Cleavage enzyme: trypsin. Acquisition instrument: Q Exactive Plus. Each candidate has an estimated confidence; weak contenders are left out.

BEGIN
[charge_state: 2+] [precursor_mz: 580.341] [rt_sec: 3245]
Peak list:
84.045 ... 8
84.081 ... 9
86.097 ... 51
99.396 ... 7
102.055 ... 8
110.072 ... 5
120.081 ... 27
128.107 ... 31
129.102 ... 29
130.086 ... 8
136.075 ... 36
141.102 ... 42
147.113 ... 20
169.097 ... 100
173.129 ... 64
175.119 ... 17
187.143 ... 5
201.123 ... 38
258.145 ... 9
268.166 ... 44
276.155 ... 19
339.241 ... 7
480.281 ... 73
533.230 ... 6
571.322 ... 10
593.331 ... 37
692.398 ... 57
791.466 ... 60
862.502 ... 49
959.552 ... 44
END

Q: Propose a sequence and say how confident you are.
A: VTPAVVGFLEK, probability 0.99

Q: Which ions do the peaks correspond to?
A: immonium E-H2O 84.045, immonium K-NH3 84.081, immonium L/I 86.097, immonium E 102.055, immonium F 120.081, y1-H2O 129.102, y1-NH3 130.086, PA-CO internal 141.102, y1 147.113, PA internal 169.097, a2 173.129, b2 201.123, y2-H2O 258.145, PAV internal 268.166, y2 276.155, y9 2+ 480.281, PAVVGF internal 571.322, y5 593.331, y6 692.398, y7 791.466, y8 862.502, y9 959.552

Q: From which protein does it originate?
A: Heat shock 70 kDa protein 14-A (hspa14-a, A5D8N7), residues 34 to 44 (shared; other genes: 2).

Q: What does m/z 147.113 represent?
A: m/z 147.113 represents y1, namely the last residue (K), charge 1+.